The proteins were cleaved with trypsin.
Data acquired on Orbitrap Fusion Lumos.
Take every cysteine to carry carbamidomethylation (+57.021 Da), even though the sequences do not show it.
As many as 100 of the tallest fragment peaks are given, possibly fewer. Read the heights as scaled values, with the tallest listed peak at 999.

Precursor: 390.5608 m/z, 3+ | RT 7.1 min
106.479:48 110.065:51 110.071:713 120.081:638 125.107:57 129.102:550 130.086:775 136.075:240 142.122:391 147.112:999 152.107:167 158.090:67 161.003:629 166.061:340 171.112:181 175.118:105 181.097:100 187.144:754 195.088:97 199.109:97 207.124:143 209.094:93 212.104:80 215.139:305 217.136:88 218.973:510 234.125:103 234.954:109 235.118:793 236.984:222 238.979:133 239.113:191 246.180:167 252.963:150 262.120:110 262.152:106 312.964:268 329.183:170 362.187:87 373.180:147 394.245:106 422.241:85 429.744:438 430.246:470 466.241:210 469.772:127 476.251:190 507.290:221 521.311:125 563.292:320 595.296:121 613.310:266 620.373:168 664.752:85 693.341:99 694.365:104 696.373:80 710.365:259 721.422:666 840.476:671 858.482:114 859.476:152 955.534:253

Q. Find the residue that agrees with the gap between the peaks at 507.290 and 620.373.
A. Delta = 113.083; match: leucine or isoleucine (L/I) (residue mass 113.084).

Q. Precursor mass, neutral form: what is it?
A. M = (m/z − 1.00728) × 3 = 1168.661 Da.

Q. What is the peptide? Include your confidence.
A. ITPHTLNFVK
Reliability: 99%

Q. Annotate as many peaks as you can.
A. 110.07 = immonium H, 120.08 = immonium F, 129.10 = y1-H2O, 130.09 = y1-NH3, 147.11 = y1, 171.11 = internal-TP-CO, 181.10 = internal-TP-H2O, 187.14 = a2, 199.11 = internal-TP, 207.12 = internal-PH-CO, 215.14 = b2, 234.13 = internal-NF-CO, 235.12 = internal-PH, 239.11 = internal-HT, 246.18 = y2, 262.12 = internal-NF, 329.18 = internal-TLN, 429.74 = y7²⁺, 430.25 = y7²⁺ M+1, 466.24 = internal-HTLN, 476.25 = internal-TLNF, 507.29 = y4, 563.29 = internal-PHTLN, 620.37 = y5, 710.37 = internal-PHTLNF, 721.42 = y6, 840.48 = y7-H2O, 858.48 = y7, 955.53 = y8

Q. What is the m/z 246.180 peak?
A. Peak at m/z 246.180, assigned y2: the last 2 residues (VK), charge 1+.